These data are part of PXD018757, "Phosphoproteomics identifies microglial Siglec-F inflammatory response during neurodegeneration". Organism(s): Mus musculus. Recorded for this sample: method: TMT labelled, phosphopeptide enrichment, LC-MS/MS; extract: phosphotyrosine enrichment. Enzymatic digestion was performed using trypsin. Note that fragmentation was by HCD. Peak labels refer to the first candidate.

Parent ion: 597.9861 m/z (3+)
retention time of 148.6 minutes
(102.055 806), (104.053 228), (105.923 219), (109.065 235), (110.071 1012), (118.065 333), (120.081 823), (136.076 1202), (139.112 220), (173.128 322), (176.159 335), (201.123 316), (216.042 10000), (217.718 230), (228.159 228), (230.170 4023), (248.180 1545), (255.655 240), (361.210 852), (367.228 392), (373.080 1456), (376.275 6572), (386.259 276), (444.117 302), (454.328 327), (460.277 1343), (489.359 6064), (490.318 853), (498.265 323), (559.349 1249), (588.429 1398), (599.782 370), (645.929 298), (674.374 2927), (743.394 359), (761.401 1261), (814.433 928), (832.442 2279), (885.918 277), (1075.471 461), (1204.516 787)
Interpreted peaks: y1 +K[TMT6plex] 376.275; y2 +I 489.359; y3 +V 588.429; b1 +[TMT6plex]-M 361.210; b2 +V 460.277; b3 +V 559.349; b4 +D 674.374; b5 +S 761.401; b6 +A 832.442; b7 +Y[Phospho] 1075.471; b8 +E 1204.516; b5-H2O 743.394; b6-H2O 814.433; int. Y[Phospho]E 373.080; int. AY[Phospho]E 444.117; imm. E 102.055; imm. M 104.053; imm. Y 136.076; imm. Y(ph) 216.042; cleaved tag 230.170
Peptide: [TMT6plex]-MVVDSAY[Phospho]EVIK[TMT6plex] (99%)
PTMs: a TMT 6/10/11-plex tag on the N-terminus, phosphorylation on Y7 and a TMT 6/10/11-plex tag on K11 | Mass error: +3.9 ppm | Cleavages seen: 10 of 10 | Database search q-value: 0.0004 | Organism: Mus musculus | Precursor neutral mass: 1790.936 Da